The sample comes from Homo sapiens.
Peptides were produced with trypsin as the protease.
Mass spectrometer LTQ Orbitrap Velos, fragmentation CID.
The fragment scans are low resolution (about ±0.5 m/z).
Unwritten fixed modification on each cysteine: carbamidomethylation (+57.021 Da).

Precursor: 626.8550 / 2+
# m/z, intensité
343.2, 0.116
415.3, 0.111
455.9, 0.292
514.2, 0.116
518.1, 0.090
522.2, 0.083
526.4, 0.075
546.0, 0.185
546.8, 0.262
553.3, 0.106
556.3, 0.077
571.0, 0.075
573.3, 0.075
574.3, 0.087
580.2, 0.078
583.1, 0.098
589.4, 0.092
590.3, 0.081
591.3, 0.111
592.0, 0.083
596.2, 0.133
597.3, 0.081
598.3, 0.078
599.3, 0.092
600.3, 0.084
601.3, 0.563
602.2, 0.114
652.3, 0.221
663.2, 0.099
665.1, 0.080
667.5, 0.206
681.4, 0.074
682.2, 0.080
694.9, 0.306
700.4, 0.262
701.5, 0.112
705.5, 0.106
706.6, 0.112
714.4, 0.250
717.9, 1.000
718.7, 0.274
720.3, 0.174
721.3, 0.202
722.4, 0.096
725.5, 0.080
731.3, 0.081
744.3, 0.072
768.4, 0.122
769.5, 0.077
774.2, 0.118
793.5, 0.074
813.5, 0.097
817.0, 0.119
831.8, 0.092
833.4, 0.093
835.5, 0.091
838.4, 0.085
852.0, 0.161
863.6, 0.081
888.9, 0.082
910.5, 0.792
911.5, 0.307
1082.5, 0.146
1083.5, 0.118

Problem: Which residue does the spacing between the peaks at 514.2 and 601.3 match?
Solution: Taking the difference yields 87.1, in agreement with serine (S), residue mass 87.0.

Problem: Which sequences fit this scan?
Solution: GIGDPLVSVYAR[Label:13C(6)]
Estimated probability: 99%

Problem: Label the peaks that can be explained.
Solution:
343.2	b4
415.3	y3
455.9	y8(2+)
514.2	y4
553.3	b6
601.3	y5
602.2	y5 13C
652.3	b7
700.4	y6
701.5	y6 13C
721.3	b8-18
722.4	b8-18 13C
813.5	y7
838.4	b9
910.5	y8
911.5	y8 13C
1082.5	y10
1083.5	y10 13C

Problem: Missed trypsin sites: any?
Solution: Count: 0.

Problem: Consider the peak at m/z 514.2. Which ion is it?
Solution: It is y4 at m/z 514.2: the last 4 residues (VYAR), charge 1+.

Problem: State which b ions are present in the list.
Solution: b4, b6, b7 and b9.